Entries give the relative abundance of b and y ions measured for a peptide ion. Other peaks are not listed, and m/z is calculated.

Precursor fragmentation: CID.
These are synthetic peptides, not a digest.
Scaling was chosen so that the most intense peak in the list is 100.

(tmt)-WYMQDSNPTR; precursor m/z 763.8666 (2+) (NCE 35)
1. 373.219  6 y3
2. 416.250  13 b1
3. 487.262  4 y4
4. 556.245  2 y9++
5. 574.294  100 y5
6. 579.313  12 b2
7. 689.321  5 y6
8. 710.353  32 b3
9. 817.380  5 y7
10. 838.412  8 b4
11. 948.420  14 y8
12. 953.439  95 b5
13. 1040.471  6 b6
14. 1111.484  26 y9
15. 1154.514  19 b7
16. 1352.614  7 b9

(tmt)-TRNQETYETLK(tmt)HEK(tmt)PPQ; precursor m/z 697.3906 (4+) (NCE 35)
1. 244.129  14 y2
2. 301.185  3 b3++
3. 341.182  46 y3
4. 365.214  4 b4++
5. 429.735  14 b5++
6. 478.966  1 y8+++
7. 480.259  6 b6++
8. 482.774  7 y6++
9. 487.319  9 b2
10. 512.648  3 y9+++
11. 555.663  3 y10+++
12. 561.791  13 b7++
13. 601.362  9 b3
14. 608.340  65 b11+++
15. 610.017  7 y11+++
16. 626.312  20 b8++
17. 643.700  6 y12+++
18. 654.027  48 b12+++
19. 661.403  28 y7++
20. 676.836  30 b9++
21. 686.714  32 y13+++
22. 717.945  7 y8++
23. 729.421  3 b4
24. 733.378  6 b10++
25. 767.414  1 y15+++
26. 768.469  22 y9++
27. 816.127  100 b14+++
28. 819.448  4 y16+++
29. 827.482  13 y5
30. 832.990  14 y10++
31. 848.478  4 b15+++
32. 858.463  7 b5
33. 880.829  3 b16+++
34. 912.007  25 b11++
35. 914.522  14 y11++
36. 959.511  4 b6
37. 964.541  25 y6
38. 980.536  10 b12++
39. 1029.567  3 y13++
40. 1045.058  9 b13++
41. 1093.597  3 y14++
42. 1122.574  3 b7
43. 1150.618  1 y15++
44. 1228.669  3 y16++
45. 1251.617  4 b8
46. 1465.748  3 b10

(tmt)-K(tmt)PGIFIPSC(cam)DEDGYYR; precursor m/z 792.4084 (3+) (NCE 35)
1. 294.218  3 b1++
2. 338.182  1 y2
3. 371.255  7 b3++
4. 427.797  22 b4++
5. 501.246  76 y3
6. 539.201  3 y8++
7. 558.267  100 y4
8. 587.428  13 b1
9. 606.399  1 b7++
10. 631.243  22 y10++
11. 649.915  3 b8++
12. 673.294  5 y5
13. 687.785  3 y11++
14. 741.502  4 b3
15. 761.319  2 y12++
16. 802.337  8 y6
17. 851.966  5 b11++
18. 854.586  5 b4
19. 894.898  2 y15++
20. 909.479  25 b12++
21. 917.364  4 y7
22. 937.990  3 b13++
23. 1001.655  11 b5
24. 1019.521  5 b14++
25. 1077.394  4 y8
26. 1101.053  4 b15++
27. 1114.739  23 b6
28. 1164.426  5 y9
29. 1261.479  48 y10
30. 1374.563  4 y11
31. 1521.631  2 y12
32. 1788.790  2 y15

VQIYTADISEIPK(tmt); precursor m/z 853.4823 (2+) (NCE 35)
1. 376.276  38 y1
2. 458.289  2 y6++
3. 473.328  100 y2
4. 504.282  2 b4
5. 515.803  1 y7++
6. 586.413  17 y3
7. 601.845  1 y9++
8. 605.329  14 b5
9. 676.366  17 b6
10. 683.377  2 y10++
11. 715.455  8 y4
12. 739.919  3 y11++
13. 791.393  49 b7
14. 802.487  23 y5
15. 803.948  11 y12++
16. 904.477  22 b8
17. 915.571  27 y6
18. 991.509  8 b9
19. 1030.598  14 y7
20. 1101.635  15 y8
21. 1120.552  31 b10
22. 1202.683  2 y9
23. 1233.636  57 b11
24. 1330.689  10 b12

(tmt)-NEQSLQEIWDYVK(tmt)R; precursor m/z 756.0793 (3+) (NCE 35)
1. 316.226  7 y3++
2. 344.213  9 b1
3. 397.758  100 y4++
4. 455.271  5 y5++
5. 473.256  22 b2
6. 532.377  2 y2
7. 548.311  10 y6++
8. 601.314  14 b3
9. 604.853  52 y7++
10. 631.445  3 y3
11. 669.374  9 y8++
12. 688.346  18 b4
13. 733.404  12 y9++
14. 789.946  7 y10++
15. 794.509  21 y4
16. 801.430  23 b5
17. 833.462  16 y11++
18. 897.491  16 y12++
19. 909.536  16 y5
20. 929.489  12 b6
21. 962.012  18 y13++
22. 1046.559  45 b13++
23. 1058.532  40 b7
24. 1095.615  22 y6
25. 1171.616  18 b8
26. 1208.699  5 y7
27. 1337.741  3 y8
28. 1357.695  2 b9
29. 1465.800  1 y9
30. 1472.722  29 b10
31. 1635.785  1 b11

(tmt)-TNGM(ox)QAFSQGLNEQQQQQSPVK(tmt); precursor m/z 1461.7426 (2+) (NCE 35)
1. 572.397  75 y3
2. 659.429  50 y4
3. 777.376  12 b5
4. 787.488  25 y5
5. 848.413  12 b6
6. 915.546  25 y6
7. 995.482  38 b7
8. 1043.605  25 y7
9. 1171.663  25 y8
10. 1210.572  38 b9
11. 1267.594  12 b10
12. 1299.722  38 y9
13. 1380.678  25 b11
14. 1428.764  100 y10
15. 1542.807  50 y11
16. 1623.763  38 b13
17. 1655.891  12 y12
18. 1712.913  62 y13
19. 1751.822  25 b14
20. 1840.971  12 y14
21. 1879.881  12 b15
22. 1928.004  50 y15

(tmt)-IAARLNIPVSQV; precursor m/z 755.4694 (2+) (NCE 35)
1. 333.177  6 y3
2. 343.254  10 b1
3. 414.291  5 b2
4. 432.245  1 y4
5. 434.782  10 b6++
6. 485.328  5 b3
7. 491.324  10 b7++
8. 513.309  1 y9++
9. 529.298  35 y5
10. 539.850  23 b8++
11. 548.827  1 y10++
12. 584.346  2 y11++
13. 589.385  29 b9++
14. 632.901  37 b10++
15. 641.430  28 b4
16. 642.382  12 y6
17. 696.930  100 b11++
18. 868.557  15 b6
19. 869.509  5 y8
20. 981.641  72 b7
21. 1025.610  4 y9
22. 1078.693  2 b8
23. 1096.647  6 y10
24. 1167.684  26 y11
25. 1177.762  20 b9
26. 1264.794  8 b10